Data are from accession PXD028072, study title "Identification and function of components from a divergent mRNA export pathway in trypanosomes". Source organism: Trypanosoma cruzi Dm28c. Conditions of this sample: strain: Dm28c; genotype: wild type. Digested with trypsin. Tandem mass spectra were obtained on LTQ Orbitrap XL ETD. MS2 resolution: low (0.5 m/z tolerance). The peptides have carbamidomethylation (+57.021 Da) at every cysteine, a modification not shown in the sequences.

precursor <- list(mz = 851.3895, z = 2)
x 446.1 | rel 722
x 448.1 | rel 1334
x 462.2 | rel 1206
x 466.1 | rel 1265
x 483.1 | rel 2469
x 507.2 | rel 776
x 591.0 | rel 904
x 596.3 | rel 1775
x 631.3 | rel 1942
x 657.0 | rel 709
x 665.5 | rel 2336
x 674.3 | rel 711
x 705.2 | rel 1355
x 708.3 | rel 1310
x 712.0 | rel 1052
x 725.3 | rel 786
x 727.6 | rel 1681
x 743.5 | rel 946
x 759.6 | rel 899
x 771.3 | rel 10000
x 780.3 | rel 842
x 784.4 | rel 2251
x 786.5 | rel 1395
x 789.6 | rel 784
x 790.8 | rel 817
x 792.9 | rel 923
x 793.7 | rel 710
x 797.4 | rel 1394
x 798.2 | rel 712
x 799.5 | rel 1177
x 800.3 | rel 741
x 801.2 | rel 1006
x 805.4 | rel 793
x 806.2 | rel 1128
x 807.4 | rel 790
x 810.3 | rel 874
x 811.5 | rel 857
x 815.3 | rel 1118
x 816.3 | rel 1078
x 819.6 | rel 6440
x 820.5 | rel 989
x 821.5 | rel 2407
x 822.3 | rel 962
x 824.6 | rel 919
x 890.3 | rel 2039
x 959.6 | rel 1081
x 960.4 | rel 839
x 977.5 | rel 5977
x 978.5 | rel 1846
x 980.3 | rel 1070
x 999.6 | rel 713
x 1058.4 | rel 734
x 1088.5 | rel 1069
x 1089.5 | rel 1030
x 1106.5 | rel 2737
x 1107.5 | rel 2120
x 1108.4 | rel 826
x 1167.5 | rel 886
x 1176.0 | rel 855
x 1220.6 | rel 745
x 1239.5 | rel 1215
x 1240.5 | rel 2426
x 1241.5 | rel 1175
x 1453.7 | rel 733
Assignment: (-17.03)-QNEQLESGKNEWEK
ID confidence: 99%
Modifications: cyclisation to pyroglutamate on the N-terminus
Bond coverage: 7 of 13
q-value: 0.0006
Stretches of unproven order: Q1-E3, G8-K9, N10-E11, W12-K14
Peak assignments:
977.5 y8+
1106.5 y9+
483.1 b4+
1240.5 b11+
1107.5 y9+ 13C
890.3 y7+
978.5 y8+ 13C
596.3 b5+
705.2 y5+
708.3 b6-NH3+
466.1 b4-NH3+
462.2 y3+
1241.5 b11+ 13C
815.3 y6-H2O+
980.3 b9-NH3+
725.3 b6+
446.1 y7++
674.3 y11++